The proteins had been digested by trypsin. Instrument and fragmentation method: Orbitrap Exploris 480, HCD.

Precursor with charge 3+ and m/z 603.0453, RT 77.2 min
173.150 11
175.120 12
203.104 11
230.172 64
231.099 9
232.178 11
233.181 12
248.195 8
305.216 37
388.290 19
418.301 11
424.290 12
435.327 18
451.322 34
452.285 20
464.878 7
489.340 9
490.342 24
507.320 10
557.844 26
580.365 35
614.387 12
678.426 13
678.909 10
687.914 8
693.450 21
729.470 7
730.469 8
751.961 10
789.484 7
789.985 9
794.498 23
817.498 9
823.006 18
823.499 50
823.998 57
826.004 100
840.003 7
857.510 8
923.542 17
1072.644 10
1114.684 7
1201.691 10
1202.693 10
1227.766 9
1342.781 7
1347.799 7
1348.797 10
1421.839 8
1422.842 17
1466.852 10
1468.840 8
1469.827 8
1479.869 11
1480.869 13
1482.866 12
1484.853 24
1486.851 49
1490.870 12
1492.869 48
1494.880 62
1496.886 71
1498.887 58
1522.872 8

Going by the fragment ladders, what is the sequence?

Precursor: m/z 603.0453; charge: 3+; neutral mass: 1806.114 Da.

y series, reading in from the C-terminus, initial value water plus a proton (19.018):
y1 451.322: +432.304 = K(+304.21)
y2 580.365: +129.043 = E
y3 693.450: +113.085 = L/I
y4 794.498: +101.048 = T
y5 923.542: +129.044 = E
From the end of the y ladder to the whole peptide (MH+): 883.58 = possibly F + K(+304.21), after taking off the terminal +304.21 (order not shown)

The b-ion series, read from the N-terminus, with a start of 1.007 (one proton):
b1 452.285: +451.278 = F with the terminal +304.21
b ion 1114.684: +662.399 = a stretch of undetermined residues
b ion 1227.766: +113.082 = L/I
Going from the last b ion to the whole peptide (MH+ minus water): 561.34 = possibly E + K(+304.21) (order not shown)

Across the two ladders, b 452.285 to the complement of y 923.542: 432.30 = K(+304.21)

Peptide match [TMTpro]-FK[TMTpro]ETIEK[TMTpro]; calc. mass 1806.107 Da. The masses do not tell L from I, so that choice is not read from the ladders.

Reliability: very high, 99%
What each peak is: 305.216 cleaved tag | 424.290 a1 | 451.322 y1 | 452.285 b1 | 507.320 b3++ | 557.844 b4++ | 580.365 y2 | 614.387 b5++ | 678.426 y6++ | 678.909 b6++ | 693.450 y3 | 794.498 y4 | 923.542 y5 | 1114.684 b4 | 1227.766 b5